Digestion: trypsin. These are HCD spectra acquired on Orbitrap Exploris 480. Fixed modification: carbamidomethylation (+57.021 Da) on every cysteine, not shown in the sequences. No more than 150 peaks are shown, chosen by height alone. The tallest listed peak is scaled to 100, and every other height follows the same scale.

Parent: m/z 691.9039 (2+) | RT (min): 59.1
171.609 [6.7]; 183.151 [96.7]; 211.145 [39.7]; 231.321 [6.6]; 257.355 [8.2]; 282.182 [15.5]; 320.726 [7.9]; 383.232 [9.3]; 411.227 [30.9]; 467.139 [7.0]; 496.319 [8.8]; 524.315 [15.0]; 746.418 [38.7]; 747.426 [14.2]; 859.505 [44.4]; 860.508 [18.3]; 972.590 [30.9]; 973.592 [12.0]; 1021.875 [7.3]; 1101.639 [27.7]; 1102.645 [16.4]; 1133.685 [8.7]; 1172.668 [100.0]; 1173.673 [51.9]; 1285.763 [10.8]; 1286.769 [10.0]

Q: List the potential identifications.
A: PIAELLSQLSGVR, probability 0.99

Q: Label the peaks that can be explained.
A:
y11 1172.668
a2 183.151
y11 M+1 1173.673
y8 859.505
b2 211.145
y7 746.418
y9 972.590
b4 411.227
y10 1101.639
y8 M+1 860.508
y10 M+1 1102.645
b3 282.182
b5 524.315
y7 M+1 747.426
y9 M+1 973.592
y12 1285.763
y12 M+1 1286.769
a4 383.232
a5 496.319